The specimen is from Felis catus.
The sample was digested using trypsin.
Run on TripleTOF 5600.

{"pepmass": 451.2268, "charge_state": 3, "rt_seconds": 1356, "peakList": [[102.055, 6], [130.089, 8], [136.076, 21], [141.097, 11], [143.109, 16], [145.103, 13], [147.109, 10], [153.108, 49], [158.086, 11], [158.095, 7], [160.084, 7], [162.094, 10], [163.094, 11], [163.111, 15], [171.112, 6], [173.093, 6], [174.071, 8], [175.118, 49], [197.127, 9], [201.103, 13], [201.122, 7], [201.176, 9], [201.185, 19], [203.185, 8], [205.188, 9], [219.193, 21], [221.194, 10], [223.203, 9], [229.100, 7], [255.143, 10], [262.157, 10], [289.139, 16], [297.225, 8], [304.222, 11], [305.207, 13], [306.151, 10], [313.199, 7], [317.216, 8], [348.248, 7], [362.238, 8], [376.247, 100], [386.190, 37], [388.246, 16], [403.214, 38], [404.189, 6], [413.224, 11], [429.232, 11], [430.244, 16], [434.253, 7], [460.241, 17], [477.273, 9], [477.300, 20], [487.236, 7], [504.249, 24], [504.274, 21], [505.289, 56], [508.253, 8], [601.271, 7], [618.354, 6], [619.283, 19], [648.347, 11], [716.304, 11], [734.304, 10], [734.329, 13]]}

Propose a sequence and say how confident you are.
[iTRAQ8plex]-AELDDTPMR
Probability correct: 0.99

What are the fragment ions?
[(102.06, "imm. E"), (175.12, "y1+"), (376.25, "b1+"), (403.21, "y3+"), (477.30, "a2+"), (505.29, "b2+"), (601.27, "y5-H2O+"), (619.28, "y5+"), (716.30, "y6-H2O+"), (734.30, "y6+")]

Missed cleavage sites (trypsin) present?
None were missed.

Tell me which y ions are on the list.
y1, y3, y5 and y6.

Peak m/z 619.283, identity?
The identity of the m/z 619.283 peak is y5+: the last 5 residues (DTPMR), charge 1+.